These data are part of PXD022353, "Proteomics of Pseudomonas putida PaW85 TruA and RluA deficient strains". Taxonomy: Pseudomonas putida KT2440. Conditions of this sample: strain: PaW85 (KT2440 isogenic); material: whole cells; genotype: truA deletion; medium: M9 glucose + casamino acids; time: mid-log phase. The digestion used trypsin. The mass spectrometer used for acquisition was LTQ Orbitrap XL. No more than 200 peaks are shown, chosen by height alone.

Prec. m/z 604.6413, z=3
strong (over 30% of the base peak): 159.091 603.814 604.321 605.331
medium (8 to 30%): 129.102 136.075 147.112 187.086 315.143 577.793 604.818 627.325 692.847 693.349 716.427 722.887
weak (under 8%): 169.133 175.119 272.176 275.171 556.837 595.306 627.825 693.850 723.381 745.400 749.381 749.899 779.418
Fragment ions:
147.112 y1
275.171 y3
716.427 y8
577.793 y12++
627.325 y13++
692.847 y14++
749.381 y15++
315.143 b3
129.102 y1-H2O
159.091 immonium W
627.825 y13++ isotope
693.349 y14++ isotope
693.850 y14++ 2nd isotope
First choice: GAWLMVDDAHGLGTLGAK 90%
Modified residues: none | Theoretical neutral mass: 1810.9036 Da | Share of listed intensity explained: 42% | Bond coverage: 7 of 17 | Source protein: 8-amino-7-oxononanoate synthase (bioF, Q88QX1) | Location: 195-212 | Species: Pseudomonas putida | Neutral mass: 1810.902 Da